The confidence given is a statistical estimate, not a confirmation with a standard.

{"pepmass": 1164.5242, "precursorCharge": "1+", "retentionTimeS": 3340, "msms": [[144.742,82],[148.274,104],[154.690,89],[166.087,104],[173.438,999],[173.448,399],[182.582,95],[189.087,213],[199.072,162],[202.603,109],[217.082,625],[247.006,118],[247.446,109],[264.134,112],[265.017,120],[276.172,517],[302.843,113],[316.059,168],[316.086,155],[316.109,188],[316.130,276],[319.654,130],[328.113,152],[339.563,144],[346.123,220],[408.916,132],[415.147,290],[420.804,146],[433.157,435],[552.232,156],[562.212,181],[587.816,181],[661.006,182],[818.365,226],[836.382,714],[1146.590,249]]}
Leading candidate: SEESFKQYF, 99%
Elemental formula: C54H73N11O18 | Calculated mass: 1163.5135 Da | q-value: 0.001 | Organism: Homo sapiens | Observed mass: 1163.517 Da | Order not fixed by the main ion series: S1-E2, F5-Q7
Interpreted peaks: 166.087 -> y1 | 217.082 -> b2 | 346.123 -> b3 | 433.157 -> b4 | 836.382 -> b7 | 415.147 -> b4-H2O | 562.212 -> b5-H2O | 818.365 -> b7-H2O | 189.087 -> a2

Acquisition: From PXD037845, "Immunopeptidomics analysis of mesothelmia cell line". The sample under study is from Homo sapiens. A protease was not used on the sample before the peptides were measured. Data acquired on Orbitrap Fusion.